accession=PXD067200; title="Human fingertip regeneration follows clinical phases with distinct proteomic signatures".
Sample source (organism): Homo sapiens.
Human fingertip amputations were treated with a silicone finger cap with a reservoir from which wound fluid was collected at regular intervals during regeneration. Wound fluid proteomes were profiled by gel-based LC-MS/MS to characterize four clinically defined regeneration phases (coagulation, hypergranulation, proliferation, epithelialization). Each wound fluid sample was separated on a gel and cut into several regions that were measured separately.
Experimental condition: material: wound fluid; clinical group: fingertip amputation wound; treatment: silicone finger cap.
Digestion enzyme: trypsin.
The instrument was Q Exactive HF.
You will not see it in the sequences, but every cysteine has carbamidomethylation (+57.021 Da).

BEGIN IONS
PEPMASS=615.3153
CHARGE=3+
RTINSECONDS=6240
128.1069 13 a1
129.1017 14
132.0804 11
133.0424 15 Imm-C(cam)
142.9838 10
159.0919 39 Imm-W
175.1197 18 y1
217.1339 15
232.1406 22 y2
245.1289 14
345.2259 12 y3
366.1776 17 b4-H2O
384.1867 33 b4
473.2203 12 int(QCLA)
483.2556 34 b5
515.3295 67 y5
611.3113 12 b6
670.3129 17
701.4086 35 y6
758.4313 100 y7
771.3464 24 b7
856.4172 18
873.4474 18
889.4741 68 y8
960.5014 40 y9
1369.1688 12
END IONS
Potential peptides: {"[+42.0106]-LGNGVQCLAMGWGLLGR": 0.80}